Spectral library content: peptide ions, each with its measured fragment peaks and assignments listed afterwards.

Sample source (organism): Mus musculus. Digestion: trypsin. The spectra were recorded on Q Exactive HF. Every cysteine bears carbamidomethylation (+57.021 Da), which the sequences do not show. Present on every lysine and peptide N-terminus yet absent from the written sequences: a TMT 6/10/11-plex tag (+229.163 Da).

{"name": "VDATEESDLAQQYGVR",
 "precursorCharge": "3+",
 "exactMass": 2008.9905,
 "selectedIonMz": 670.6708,
 "productMz": [136.076, 158.093, 175.119, 181.061, 183.077, 199.071, 200.103, 201.123, 203.067, 211.422, 211.428, 213.087, 221.092, 230.170, 239.114, 240.098, 241.082, 247.108, 248.181, 257.124, 257.161, 259.093, 264.135, 274.187, 292.129, 299.673, 301.244, 310.103, 314.098, 314.182, 328.161, 329.239, 331.209, 364.195, 366.693, 403.161, 444.265, 460.183, 477.246, 487.308, 494.272, 515.303, 572.324, 588.356, 598.340, 604.320, 605.303, 616.350, 622.331, 717.398, 727.383, 732.379, 733.361, 745.393, 750.389, 804.400, 821.426, 846.439, 874.435, 934.511, 1049.538, 1058.484, 1076.494, 1136.567],
 "rel": [15, 15, 55, 6, 6, 7, 15, 10, 6, 12, 6, 8, 6, 47, 9, 13, 19, 8, 7, 8, 7, 8, 6, 7, 6, 14, 16, 6, 6, 10, 9, 26, 31, 12, 6, 7, 100, 8, 15, 12, 36, 59, 16, 15, 45, 6, 10, 67, 30, 17, 10, 8, 18, 90, 43, 7, 63, 6, 21, 15, 8, 9, 69, 6],
 "assignment": ["imm. Y", "y1-NH3", "y1", "", "", "", "internal-AQ", "", "internal-SD", "", "", "", "internal-YG", "intact tag", "", "", "internal-EE-H2O", "", "", "internal-QQ", "y2-NH3", "internal-EE", "internal-QY-CO", "y2", "internal-QY", "", "a1", "", "", "y3-NH3", "internal-AQQ", "b1", "y3", "", "", "", "b2", "", "y4-NH3", "a3", "y4", "b3", "", "a4", "b4-H2O", "", "y5-NH3", "b4", "y5", "a5", "b5-H2O", "", "y6-NH3", "b5", "y6", "y7-NH3", "y7", "a6", "b6", "y8", "y9", "b8-H2O", "b8", "y10"]}
Assignment confidence: very high

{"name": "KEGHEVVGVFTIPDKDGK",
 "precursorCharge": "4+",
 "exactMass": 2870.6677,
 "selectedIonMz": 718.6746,
 "productMz": [120.081, 158.130, 158.136, 173.150, 175.156, 176.160, 188.160, 230.170, 231.113, 248.181, 249.123, 256.166, 301.207, 301.244, 329.239, 344.741, 358.739, 376.276, 387.202, 387.250, 390.201, 405.213, 433.297, 433.785, 441.782, 453.295, 455.779, 463.307, 473.292, 473.329, 489.360, 498.306, 503.285, 506.303, 519.799, 520.301, 548.324, 555.837, 559.335, 569.835, 574.304, 587.428, 605.372, 615.876, 619.369, 647.880, 683.417, 685.372, 697.415, 716.468, 740.436, 748.455, 770.949, 812.467, 851.428, 882.469, 905.582, 959.537, 960.536, 964.510, 1117.662, 1278.715, 1279.715, 1281.725],
 "rel": [14, 4, 6, 5, 5, 7, 8, 81, 5, 17, 5, 4, 4, 5, 5, 4, 6, 35, 7, 5, 7, 4, 37, 5, 32, 25, 34, 5, 5, 19, 4, 6, 4, 31, 4, 100, 10, 17, 29, 44, 11, 5, 6, 4, 16, 35, 7, 9, 11, 4, 4, 6, 4, 8, 7, 5, 9, 5, 15, 4, 26, 9, 10, 9],
 "assignment": ["imm. F", "", "", "", "", "", "", "intact tag", "internal-FT-H2O", "", "internal-FT", "internal-VVG", "", "", "", "", "b2 2+", "y1", "", "b3 2+", "", "internal-GVFT", "y2", "", "", "y4 2+", "b4 2+", "", "internal-DK", "", "", "", "", "", "", "b5 2+", "y3", "", "y6 2+", "b6 2+", "", "b1", "", "y7 2+", "b7 2+", "b8 2+", "", "internal-PDKD", "b9 2+", "b2", "", "", "b10 2+", "b11-H2O 2+", "", "", "y4", "", "", "", "y6", "", "", ""]}
Assignment confidence: very high

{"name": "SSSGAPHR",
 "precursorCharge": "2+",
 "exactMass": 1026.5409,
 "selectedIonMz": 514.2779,
 "productMz": [141.102, 155.093, 156.077, 157.108, 158.093, 158.136, 159.113, 166.061, 173.150, 175.119, 175.156, 176.160, 185.128, 186.153, 188.092, 188.160, 207.124, 212.347, 212.354, 213.123, 230.170, 231.134, 234.135, 235.119, 246.156, 248.181, 252.145, 253.129, 256.165, 262.129, 268.140, 278.125, 289.207, 295.151, 317.202, 349.198, 392.204, 404.234, 409.230, 413.224, 436.272, 491.267, 504.288, 505.811, 518.277, 520.292, 530.277, 537.289, 548.288, 591.330, 601.314, 619.325, 624.322, 711.353, 716.377, 798.385, 825.442, 853.393, 853.484, 869.422, 870.422, 870.517, 872.431, 872.528],
 "rel": [13, 4, 4, 6, 24, 4, 6, 10, 3, 100, 6, 10, 9, 3, 19, 8, 16, 5, 7, 6, 52, 6, 4, 48, 5, 13, 20, 8, 4, 6, 5, 5, 9, 17, 9, 15, 34, 7, 9, 4, 5, 9, 3, 6, 3, 6, 4, 6, 55, 43, 4, 82, 6, 7, 5, 7, 5, 4, 4, 15, 31, 7, 19, 4],
 "assignment": ["", "", "", "y1-H2O", "y1-NH3", "", "", "", "", "y1", "", "", "", "", "", "", "internal-PH-CO", "", "", "", "intact tag", "", "", "internal-PH", "", "", "", "", "", "", "", "", "a1", "y2-NH3", "b1", "", "y3-NH3", "b2", "y3", "", "", "b3", "", "", "", "a4", "b4-H2O", "y5", "b4", "a5", "b5-H2O", "b5", "y6", "y7", "b6", "", "", "", "", "", "", "", "", ""]}
Assignment confidence: very high

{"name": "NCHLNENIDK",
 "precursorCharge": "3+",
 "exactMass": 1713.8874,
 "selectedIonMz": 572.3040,
 "productMz": [120.081, 136.076, 158.092, 175.119, 175.156, 176.160, 183.113, 188.160, 200.140, 212.142, 226.082, 228.134, 229.167, 230.170, 240.134, 244.093, 248.181, 253.075, 253.140, 261.653, 275.650, 298.644, 306.656, 307.157, 313.243, 315.259, 316.218, 321.155, 330.270, 343.254, 344.213, 352.150, 358.135, 359.239, 361.239, 363.699, 376.275, 377.697, 412.207, 413.235, 420.721, 434.718, 459.239, 473.328, 476.249, 490.726, 491.303, 499.240, 501.287, 503.242, 504.244, 505.317, 550.294, 604.387, 613.308, 614.371, 641.303, 705.334, 718.430, 726.391, 754.387, 776.372, 847.471, 961.516],
 "rel": [2, 2, 3, 10, 2, 3, 4, 5, 3, 3, 4, 3, 3, 62, 3, 7, 4, 2, 3, 3, 4, 12, 5, 100, 3, 3, 4, 26, 2, 4, 20, 3, 2, 4, 5, 7, 52, 7, 4, 6, 3, 13, 4, 5, 24, 2, 29, 4, 2, 2, 44, 2, 4, 10, 22, 3, 42, 4, 7, 3, 4, 2, 3, 3],
 "assignment": ["", "", "", "", "", "", "", "", "internal-LN-CO", "", "internal-NE-H2O", "internal-LN", "", "intact tag", "", "internal-NE", "", "", "", "", "", "", "", "", "", "", "a1", "b3 2+", "", "", "b1", "", "internal-NEN", "", "", "", "y1", "b4 2+", "", "", "", "b5 2+", "", "", "a2", "b6-NH3 2+", "y2", "b6 2+", "", "", "b2", "", "", "y3", "a3", "", "b3", "", "y4", "a4", "b4", "", "y5", "y6"]}
Assignment confidence: very high